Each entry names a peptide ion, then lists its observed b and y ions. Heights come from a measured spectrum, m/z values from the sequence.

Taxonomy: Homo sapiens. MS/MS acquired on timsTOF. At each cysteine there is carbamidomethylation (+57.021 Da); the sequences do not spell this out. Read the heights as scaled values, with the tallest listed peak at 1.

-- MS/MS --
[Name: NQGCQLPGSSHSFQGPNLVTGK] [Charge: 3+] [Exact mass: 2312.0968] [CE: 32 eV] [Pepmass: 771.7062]
#m/z | Intensität | Zuordnung
583.7540 | 0.46 | b11^2
701.3035 | 0.95 | b6
728.4301 | 0.66 | y7
793.3442 | 0.60 | b15^2
806.9075 | 0.73 | y16^2
863.4496 | 0.73 | y17^2
927.4789 | 0.48 | y18^2
1007.4942 | 0.34 | y19^2
1036.0049 | 1.00 | y20^2

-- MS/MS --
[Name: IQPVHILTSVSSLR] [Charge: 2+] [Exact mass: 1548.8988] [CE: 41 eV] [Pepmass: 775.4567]
#m/z | Intensität | Zuordnung
561.3355 | 0.15 | y5
575.3300 | 0.68 | b5
648.3675 | 0.98 | y6
688.4141 | 0.84 | b6
749.4152 | 0.56 | y7
801.4981 | 0.29 | b7
862.4993 | 1.00 | y8
975.5833 | 0.47 | y9
1112.6422 | 0.36 | y10
1211.7107 | 0.19 | y11
1308.7634 | 0.35 | y12

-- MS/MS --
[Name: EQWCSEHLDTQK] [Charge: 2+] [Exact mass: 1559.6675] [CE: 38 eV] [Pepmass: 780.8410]
#m/z | Intensität | Zuordnung
258.1085 | 0.62 | b2
376.2191 | 0.44 | y3
491.2460 | 0.46 | y4
604.2184 | 0.55 | b4
604.3301 | 1.00 | y5
691.2504 | 0.21 | b5
741.3890 | 0.45 | y6
870.4316 | 0.56 | y7
957.4636 | 0.79 | y8
1117.4943 | 0.24 | y9
1303.5736 | 0.33 | y10

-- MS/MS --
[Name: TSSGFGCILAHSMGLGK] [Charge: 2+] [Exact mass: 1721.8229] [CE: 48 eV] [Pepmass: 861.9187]
#m/z | Intensität | Zuordnung
317.2183 | 0.09 | y3
374.2398 | 0.36 | y4
480.2089 | 0.82 | b5
505.2803 | 0.56 | y5
537.2303 | 0.60 | b6
592.3123 | 0.44 | y6
697.2610 | 0.48 | b7
729.3712 | 0.99 | y7
800.4083 | 0.60 | y8
810.3451 | 0.74 | b8
913.4924 | 0.67 | y9
923.4291 | 0.59 | b9
1026.5764 | 1.00 | y10
1131.5251 | 0.11 | b11
1186.6071 | 0.25 | y11
1218.5571 | 0.82 | b12
1243.6285 | 0.20 | y12

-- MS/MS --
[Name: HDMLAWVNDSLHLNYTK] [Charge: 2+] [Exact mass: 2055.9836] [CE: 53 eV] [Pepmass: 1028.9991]
#m/z | Intensität | Zuordnung
384.1336 | 0.40 | b3
497.2177 | 1.00 | b4
568.2548 | 0.60 | b5
638.3508 | 0.74 | y5
754.3341 | 0.34 | b6
775.4097 | 0.28 | y6
853.4025 | 0.40 | b7
967.4454 | 0.17 | b8
975.5258 | 0.30 | y8
1204.5957 | 0.56 | y10
1282.5885 | 0.69 | b11

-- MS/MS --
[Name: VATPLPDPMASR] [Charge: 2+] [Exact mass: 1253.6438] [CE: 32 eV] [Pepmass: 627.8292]
#m/z | Intensität | Zuordnung
272.1605 | 0.86 | b3
482.2973 | 0.68 | b5
561.2814 | 0.49 | y5
773.3610 | 1.00 | y7
886.4451 | 0.57 | y8
983.4979 | 0.46 | y9